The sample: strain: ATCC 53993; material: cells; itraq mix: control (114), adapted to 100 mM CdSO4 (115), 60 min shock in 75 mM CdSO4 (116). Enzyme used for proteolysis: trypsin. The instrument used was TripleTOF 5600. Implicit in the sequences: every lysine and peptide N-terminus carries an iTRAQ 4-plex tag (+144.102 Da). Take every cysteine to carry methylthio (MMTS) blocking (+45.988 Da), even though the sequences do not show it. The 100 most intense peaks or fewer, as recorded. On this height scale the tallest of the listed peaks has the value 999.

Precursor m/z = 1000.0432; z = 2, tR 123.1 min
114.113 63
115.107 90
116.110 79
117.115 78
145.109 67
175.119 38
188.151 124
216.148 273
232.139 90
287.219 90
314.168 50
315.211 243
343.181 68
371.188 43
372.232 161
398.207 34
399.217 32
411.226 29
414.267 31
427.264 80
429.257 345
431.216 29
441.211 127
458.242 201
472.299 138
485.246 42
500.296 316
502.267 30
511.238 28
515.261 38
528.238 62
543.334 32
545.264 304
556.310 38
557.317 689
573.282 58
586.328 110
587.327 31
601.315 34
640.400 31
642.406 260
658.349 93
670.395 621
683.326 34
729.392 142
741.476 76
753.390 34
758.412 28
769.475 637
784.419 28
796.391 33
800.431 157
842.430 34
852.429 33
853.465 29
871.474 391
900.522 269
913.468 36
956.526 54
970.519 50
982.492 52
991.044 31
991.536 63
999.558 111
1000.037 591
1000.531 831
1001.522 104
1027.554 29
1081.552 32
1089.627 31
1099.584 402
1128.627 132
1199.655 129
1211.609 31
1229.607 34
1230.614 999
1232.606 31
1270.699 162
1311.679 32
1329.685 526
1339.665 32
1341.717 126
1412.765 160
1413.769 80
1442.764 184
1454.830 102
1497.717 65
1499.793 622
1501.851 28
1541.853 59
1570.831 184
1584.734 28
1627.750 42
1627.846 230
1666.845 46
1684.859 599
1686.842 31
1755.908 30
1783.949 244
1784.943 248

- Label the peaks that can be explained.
  114.113 reporter, 115.107 reporter, 116.110 reporter, 117.115 reporter, 145.109 cleaved tag, 175.119 y1, 188.151 a1, 216.148 b1, 232.139 y2, 287.219 a2, 315.211 b2, 372.232 b3, 429.257 b4, 441.211 y4-NH3, 458.242 y4, 472.299 a5, 500.296 b5, 528.238 y5-NH3, 545.264 y5, 557.317 b6, 642.406 a7, 658.349 y6, 670.395 b7, 729.392 y7, 741.476 a8, 769.475 b8, 800.431 y8, 853.465 y9-H2O, 871.474 y9, 900.522 b9, 982.492 y10-H2O, 991.044 precursor-H2O^2, 991.536 precursor-NH3^2, 1081.552 y11-H2O, 1099.584 y11, 1128.627 b11, 1199.655 b12, 1230.614 y12, 1270.699 b13, 1311.679 y13-H2O, 1329.685 y13, 1341.717 b14, 1442.764 y14, 1454.830 b15, 1499.793 y15, 1541.853 b16, 1570.831 y16, 1627.846 y17, 1666.845 y18-H2O, 1684.859 y18, 1783.949 y19, 1784.943 y19 M+1

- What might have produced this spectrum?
  AVGGAGLVMVEAAAISPEGR
Confidence in the match: 99%

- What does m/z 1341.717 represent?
  That's b14 at m/z 1341.717, in other words the first 14 residues (AVGGAGLVMVEAAA), charge 1+.

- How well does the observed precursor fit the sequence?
  The error is +1.4 ppm relative to the theoretical m/z of 1000.0418.